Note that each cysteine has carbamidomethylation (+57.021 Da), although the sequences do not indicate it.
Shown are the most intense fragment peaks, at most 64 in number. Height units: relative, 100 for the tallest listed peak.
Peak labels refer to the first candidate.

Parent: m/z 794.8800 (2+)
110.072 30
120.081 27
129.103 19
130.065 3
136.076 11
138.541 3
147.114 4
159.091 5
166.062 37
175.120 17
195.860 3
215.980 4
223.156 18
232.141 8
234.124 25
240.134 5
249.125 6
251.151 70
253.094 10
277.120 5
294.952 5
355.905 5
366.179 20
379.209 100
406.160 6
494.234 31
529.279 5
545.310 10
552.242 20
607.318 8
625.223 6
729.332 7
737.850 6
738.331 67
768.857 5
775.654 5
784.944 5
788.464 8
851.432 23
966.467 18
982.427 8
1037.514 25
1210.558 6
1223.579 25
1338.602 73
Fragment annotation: 175.120 y1 +R; 232.141 y2 +G; 379.209 y3 +F; 494.234 y4 +N(+0.98); 607.318 y5 +I; 851.432 y7 +IM; 966.467 y8 +D; 1037.514 y9 +A; 1223.579 y11 +GE; 1338.602 y12 +D; 738.331 y13++ +H; 251.151 b2 +IH; 366.179 b3 +D; 552.242 b5 +GE; 982.427 b9; 1210.558 b11 +IN(+0.98); 729.332 y13-H2O++; 223.156 a2; 253.094 internal-HD; 110.072 Imm-H; 120.081 Imm-F
What it could be:
* IHDGEADIMIN(+0.98)FGR [high]
Modifications: deamidation on N11
Chemical formula: C68H105N19O23S
Intensity explained: 76%
Observed mass: 1587.745 Da
Stretches of unproven order: G4-E5, I8-M9

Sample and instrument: Source species: Homo sapiens. Protease used: trypsin. The spectra were recorded with HCD fragmentation.